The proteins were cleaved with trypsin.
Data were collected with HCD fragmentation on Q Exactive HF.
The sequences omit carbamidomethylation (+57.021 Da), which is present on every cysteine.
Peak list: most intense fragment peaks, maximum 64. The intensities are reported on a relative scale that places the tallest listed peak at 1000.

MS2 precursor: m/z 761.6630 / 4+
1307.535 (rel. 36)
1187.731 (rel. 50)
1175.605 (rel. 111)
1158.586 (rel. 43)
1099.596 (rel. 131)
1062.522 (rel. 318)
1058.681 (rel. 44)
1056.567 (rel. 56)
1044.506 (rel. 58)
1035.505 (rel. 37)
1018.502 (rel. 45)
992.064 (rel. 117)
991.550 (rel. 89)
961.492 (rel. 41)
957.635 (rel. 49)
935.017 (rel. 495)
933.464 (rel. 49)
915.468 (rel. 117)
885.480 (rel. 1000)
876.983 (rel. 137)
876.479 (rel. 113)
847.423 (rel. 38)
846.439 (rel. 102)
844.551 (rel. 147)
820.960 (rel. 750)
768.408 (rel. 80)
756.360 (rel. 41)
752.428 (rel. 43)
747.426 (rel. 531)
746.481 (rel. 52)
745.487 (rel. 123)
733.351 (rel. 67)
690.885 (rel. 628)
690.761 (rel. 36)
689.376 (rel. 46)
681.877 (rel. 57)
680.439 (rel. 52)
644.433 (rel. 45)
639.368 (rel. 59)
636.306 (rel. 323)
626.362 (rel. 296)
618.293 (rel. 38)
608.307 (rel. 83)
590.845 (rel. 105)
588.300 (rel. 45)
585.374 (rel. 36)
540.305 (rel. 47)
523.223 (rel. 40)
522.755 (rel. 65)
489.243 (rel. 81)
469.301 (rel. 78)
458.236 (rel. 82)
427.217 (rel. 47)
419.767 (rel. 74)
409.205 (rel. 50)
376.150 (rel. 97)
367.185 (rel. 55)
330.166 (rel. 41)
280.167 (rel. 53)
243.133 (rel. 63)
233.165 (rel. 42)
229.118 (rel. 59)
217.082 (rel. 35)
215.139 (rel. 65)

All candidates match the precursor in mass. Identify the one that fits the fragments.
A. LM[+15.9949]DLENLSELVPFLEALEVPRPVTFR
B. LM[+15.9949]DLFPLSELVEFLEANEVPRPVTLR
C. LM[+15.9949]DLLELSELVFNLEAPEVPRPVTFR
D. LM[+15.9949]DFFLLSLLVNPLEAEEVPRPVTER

B, peptide LM[+15.9949]DLFPLSELVEFLEANEVPRPVTLR. The counts of b and y ions that match are 3 for A, 20 for B, 2 for C and 2 for D.

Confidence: 99%
Annotated peaks: int(TL) = 215.139, int(SE) = 217.082, int(DL) = 229.118, int(EL) = 243.133, int(LSE) = 330.166, b3 = 376.150, y7^2 = 419.767, int(PLSE) = 427.217, y8^2 = 469.301, b4 = 489.243, int(M[+15.9949]DLF) = 523.223, int(PLSEL) = 540.305, y5 = 585.374, y10^2 = 590.845, a5 = 608.307, b5-H2O = 618.293, y11^2 = 626.362, b5 = 636.306, int(PLSELV) = 639.368, y12-H2O^2 = 681.877, y12^2 = 690.885, b6 = 733.351, y13^2 = 747.426, y14^2 = 820.960, b7 = 846.439, y15-H2O^2 = 876.479, y15-H2O^2 M+1 = 876.983, y15^2 = 885.480, b8-H2O = 915.468, b8 = 933.464, y16^2 = 935.017, y17^2 = 991.550, b9-H2O = 1044.506, b9 = 1062.522, y19^2 = 1099.596, b10 = 1175.605